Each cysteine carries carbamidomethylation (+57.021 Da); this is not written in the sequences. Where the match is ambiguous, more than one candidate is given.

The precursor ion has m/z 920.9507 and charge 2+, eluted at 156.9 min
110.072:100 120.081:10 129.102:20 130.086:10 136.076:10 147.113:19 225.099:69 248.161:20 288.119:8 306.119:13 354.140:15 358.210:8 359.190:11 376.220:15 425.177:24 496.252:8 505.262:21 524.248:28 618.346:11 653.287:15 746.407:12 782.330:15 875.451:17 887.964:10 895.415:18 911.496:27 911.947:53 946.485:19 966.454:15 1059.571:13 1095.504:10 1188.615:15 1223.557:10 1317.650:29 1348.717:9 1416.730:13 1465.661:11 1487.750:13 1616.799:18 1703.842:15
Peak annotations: 147.113 -> y1 | 248.161 -> y2 | 376.220 -> y3 | 505.262 -> y4 | 618.346 -> y5 | 746.407 -> y6 | 875.451 -> y7 | 946.485 -> y8 | 1059.571 -> y9 | 1188.615 -> y10 | 1317.650 -> y11 | 1416.730 -> y12 | 1487.750 -> y13 | 1616.799 -> y14 | 1703.842 -> y15 | 225.099 -> b2 | 354.140 -> b3 | 425.177 -> b4 | 524.248 -> b5 | 653.287 -> b6 | 782.330 -> b7 | 895.415 -> b8 | 966.454 -> b9 | 1095.504 -> b10 | 1223.557 -> b11 | 129.102 -> y1-H2O | 130.086 -> y1-NH3 | 358.210 -> y3-H2O | 359.190 -> y3-NH3 | 496.252 -> a5 | 911.947 -> prec-H2O++ | 288.119 -> internal SQ(deam)A | 110.072 -> immonium H
Leading candidate: HSQ(deam)AVEELAEQLEQTK
Assignment confidence: 99%
PTMs: deamidation on Q3 | Share of listed intensity explained: 89% | From protein: Myosin-9 (MYH9, P35579) | Position in protein: 1194-1209 | Protein's organism: Homo sapiens | Neutral mass: 1839.887 Da | Order taken from the database: none

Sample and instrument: The origin of the sample is Homo sapiens. Conditions of this sample: material: cells; extract: HLA class I bound peptides (immunoprecipitation); fraction: SCX fraction 2. Tandem mass spectra were obtained by HCD.